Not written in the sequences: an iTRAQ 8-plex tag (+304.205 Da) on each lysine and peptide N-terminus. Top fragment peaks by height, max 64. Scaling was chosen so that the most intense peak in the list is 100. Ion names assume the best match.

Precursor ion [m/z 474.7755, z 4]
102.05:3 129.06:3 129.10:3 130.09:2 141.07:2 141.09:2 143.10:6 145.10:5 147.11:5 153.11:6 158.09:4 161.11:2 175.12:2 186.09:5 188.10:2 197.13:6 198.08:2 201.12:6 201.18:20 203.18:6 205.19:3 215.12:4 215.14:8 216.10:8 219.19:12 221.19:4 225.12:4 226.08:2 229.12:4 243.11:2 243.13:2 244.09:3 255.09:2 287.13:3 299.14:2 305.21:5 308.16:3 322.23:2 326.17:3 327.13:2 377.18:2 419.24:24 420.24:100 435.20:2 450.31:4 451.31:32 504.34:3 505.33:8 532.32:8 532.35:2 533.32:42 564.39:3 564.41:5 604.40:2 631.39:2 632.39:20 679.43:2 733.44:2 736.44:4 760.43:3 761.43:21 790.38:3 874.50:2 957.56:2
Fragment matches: 102.05: imm E | 129.06: int. AG | 158.09: int. NA-CO | 186.09: int. NA | 197.13: int. LT-H2O | 198.08: int. TN-H2O | 201.12: int. VE-CO | 215.14: int. LT | 216.10: int. TN | 225.12: int. EL-H2O | 229.12: int. VE | 243.11: int. NAG | 243.13: int. EL | 244.09: int. AGD | 287.13: int. TNA | 305.21: tag ion | 420.24: b1 | 451.31: y1 | 505.33: a2 | 533.32: b2 | 564.41: y2 | 604.40: a3 | 632.39: b3 | 679.43: y3 | 733.44: a4 | 736.44: y4 | 761.43: b4 | 874.50: b5 | 957.56: b6-H2O
Best candidate: DIVELTNAGDLK, probability 99%
Calculated monoisotopic mass: 1895.0825 Da | Mass error: -5.1 ppm | Matched intensity: 66% | Backbone bonds with an ion: 9 of 11 | Protein: Elongation factor 2 (fusA, A0A097QW53) | Protein's organism: Thermococcus eurythermalis | Measured neutral mass: 1895.073 Da

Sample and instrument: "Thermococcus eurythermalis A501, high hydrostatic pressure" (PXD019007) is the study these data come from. Sample source (organism): Thermococcus eurythermalis. The sample: strain: A501; material: cells; medium: Thermococcales rich medium; genome: CP008887-CP008888. Proteolytic enzyme: trypsin. Mass spectrometer: TripleTOF 5600.